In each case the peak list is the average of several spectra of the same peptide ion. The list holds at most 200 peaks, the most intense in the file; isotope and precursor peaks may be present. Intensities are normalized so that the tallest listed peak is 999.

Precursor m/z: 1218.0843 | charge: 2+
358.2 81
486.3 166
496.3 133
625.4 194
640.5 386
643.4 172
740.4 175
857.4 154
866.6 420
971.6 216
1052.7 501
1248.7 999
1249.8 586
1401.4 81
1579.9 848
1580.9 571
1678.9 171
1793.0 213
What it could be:
1. SEPSELNVSEDPVWYSLQEVK (confidence 90%)
Mods: none
Theoretical neutral mass: 2434.1540 Da
Bonds covered: 6 of 20
Order not fixed by the main ion series: S1-L6, S9-D11, P12-V13, Y15-K21
Peak identities:
  358.2 y3-NH3
  486.3 y4-NH3
  625.4 b6-H2O
  643.4 b6
  740.4 b7-NH3
  866.6 y7
  1052.7 y8
  1248.7 y10
  1249.8 y10 13C
  1579.9 y13
  1580.9 y13 13C
  1678.9 y14
  1793.0 y15

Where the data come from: The sample originates from Zea mays. Fragmentation was carried out by HCD. Fragment masses are of low resolution, good to about 0.5 m/z.